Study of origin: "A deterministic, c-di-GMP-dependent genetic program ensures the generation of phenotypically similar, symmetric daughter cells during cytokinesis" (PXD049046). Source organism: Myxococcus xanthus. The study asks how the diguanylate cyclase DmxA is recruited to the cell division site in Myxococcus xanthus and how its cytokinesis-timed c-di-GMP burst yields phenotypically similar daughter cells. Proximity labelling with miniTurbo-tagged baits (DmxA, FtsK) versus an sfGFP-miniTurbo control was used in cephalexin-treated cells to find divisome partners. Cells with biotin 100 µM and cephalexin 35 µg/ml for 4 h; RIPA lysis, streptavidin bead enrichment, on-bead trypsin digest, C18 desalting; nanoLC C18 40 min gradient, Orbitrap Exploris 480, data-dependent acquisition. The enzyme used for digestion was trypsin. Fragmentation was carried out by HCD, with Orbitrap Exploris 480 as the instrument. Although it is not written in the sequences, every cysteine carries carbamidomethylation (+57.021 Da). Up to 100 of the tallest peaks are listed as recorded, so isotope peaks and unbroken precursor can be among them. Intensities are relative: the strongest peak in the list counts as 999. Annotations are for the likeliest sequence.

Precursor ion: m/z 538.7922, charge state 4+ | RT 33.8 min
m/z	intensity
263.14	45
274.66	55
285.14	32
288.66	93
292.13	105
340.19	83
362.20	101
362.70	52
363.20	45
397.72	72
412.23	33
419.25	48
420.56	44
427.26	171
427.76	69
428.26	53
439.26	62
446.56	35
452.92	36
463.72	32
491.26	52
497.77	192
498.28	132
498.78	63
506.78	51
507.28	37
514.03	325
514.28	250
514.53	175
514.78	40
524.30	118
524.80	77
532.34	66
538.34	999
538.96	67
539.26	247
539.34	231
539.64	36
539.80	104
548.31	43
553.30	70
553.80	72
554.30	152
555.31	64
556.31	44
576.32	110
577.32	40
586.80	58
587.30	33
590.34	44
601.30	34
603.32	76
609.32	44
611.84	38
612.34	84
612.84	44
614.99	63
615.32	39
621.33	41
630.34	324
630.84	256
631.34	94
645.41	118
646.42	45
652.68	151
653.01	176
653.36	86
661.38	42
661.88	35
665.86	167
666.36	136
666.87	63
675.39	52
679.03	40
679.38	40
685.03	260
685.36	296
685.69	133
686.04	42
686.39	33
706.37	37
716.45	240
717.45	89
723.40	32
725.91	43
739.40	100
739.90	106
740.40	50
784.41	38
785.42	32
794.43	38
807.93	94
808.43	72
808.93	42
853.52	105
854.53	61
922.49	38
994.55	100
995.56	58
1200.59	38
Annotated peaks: y3 +MLR (419.25) | y4 +L (532.34) | y5 +L (645.41) | y6 +A (716.45) | y7 +H (853.52) | y7++ (427.26) | y9++ +GH (524.30) | y11++ +PD (630.34) | y11+++ (420.56) | y12++ +A (665.86) | y13++ +F (739.40) | y14++ +H (807.93) | y16+++ +EV (614.99) | y17+++ +L (652.68) | y18+++ +P (685.03) | y18++++ (514.03) | b4 (439.26) | b6 +VH (675.39) | b10++ (553.30) | y11-H2O++ (621.33) | internal PLE (340.19) | internal PLEVH (576.32) | y7++ isotope (427.76) | y7++ 2nd isotope (428.26) | y18++++ isotope (514.28) | y18++++ 2nd isotope (514.53) | y18++++ 3rd isotope (514.78) | y9++ isotope (524.80) | b10++ isotope (553.80) | internal PLEVH isotope (577.32) | y16+++ isotope (615.32) | y11++ isotope (630.84) | y11++ 2nd isotope (631.34) | y12++ isotope (666.36) | y12++ 2nd isotope (666.87) | y18+++ isotope (685.36) | y18+++ 2nd isotope (685.69) | y6 isotope (717.45) | y13++ isotope (739.90) | y13++ 2nd isotope (740.40) | y14++ isotope (808.43) | y14++ 2nd isotope (808.93) | y7 isotope (854.53)
Candidate peptides:
1. VPLEVHFAPDGHHALLMLR (very high)
Mods: none | Elemental formula: C99H154N28O24S | Calculated mass: 2151.1411 Da | Precursor mass error: -0.7 ppm | Intensity explained: 52% | Backbone bonds with an ion: 14 of 18 | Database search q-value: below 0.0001 | Neutral mass: 2151.140 Da | Residues the ladder does not order: P9-D10, G11-H12, M17-R19